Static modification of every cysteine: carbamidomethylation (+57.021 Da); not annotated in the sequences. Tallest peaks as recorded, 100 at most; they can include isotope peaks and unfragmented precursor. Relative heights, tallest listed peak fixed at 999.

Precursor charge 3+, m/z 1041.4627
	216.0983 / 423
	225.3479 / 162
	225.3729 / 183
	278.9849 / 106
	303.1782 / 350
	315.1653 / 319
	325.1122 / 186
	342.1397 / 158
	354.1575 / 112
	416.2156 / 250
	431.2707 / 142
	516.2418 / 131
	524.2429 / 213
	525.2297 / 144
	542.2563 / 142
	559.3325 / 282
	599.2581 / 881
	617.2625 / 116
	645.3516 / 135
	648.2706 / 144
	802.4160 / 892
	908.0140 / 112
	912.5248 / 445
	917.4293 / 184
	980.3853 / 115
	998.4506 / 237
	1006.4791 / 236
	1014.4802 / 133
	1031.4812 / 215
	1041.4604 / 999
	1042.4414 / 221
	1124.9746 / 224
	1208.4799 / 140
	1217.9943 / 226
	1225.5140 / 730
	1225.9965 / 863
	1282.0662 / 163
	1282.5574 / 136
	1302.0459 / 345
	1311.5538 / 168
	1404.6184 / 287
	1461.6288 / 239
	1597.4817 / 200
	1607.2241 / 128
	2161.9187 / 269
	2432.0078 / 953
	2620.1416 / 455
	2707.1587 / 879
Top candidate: SLNTSGISNSSGTNNNNSNNNNDNEQKQR
ID confidence: 0.99
Modified residues: none
Calculated mass: 3121.3641 Da
Share of listed intensity explained: 61%
Bond coverage: 14 of 28
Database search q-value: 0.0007
Source protein: GTPase-activating protein BEM2/IPL2 (BEM2, P39960)
Order taken from the database: S1-L2, S8-N9, S11-N21, N24-E25, Q28-R29
Explained peaks: NT internal = 216.0983 | y2 = 303.1782 | b3 = 315.1653 | b4 = 416.2156 | y3 = 431.2707 | y8++ = 516.2418 | b6-H2O = 542.2563 | y4 = 559.3325 | y6 = 802.4160 | y7 = 917.4293 | y8 = 1031.4812 | parent+++ = 1041.4604 | y20++ = 1124.9746 | y22++ = 1225.5140 | y23++ = 1282.0662 | y23++ 13C = 1282.5574 | y24-NH3++ = 1302.0459 | y26++ = 1404.6184 | y27++ = 1461.6288 | y19 = 2161.9187 | y22-H2O = 2432.0078 | y24 = 2620.1416 | y25 = 2707.1587

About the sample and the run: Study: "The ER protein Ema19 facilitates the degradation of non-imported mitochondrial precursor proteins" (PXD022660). Organisms in this study: Chlamydomonas reinhardtii and Saccharomyces cerevisiae. Conditions of this sample: material: cell lysate; medium: full medium with 2% glucose; extract: GFP-Trap co-immunoprecipitation, on-bead tryptic digest. Proteins were cut into peptides with trypsin. Mass spectrometer used: Q Exactive HF. Processing: isotope clusters collapsed and converted to charge 1; other peaks left as measured.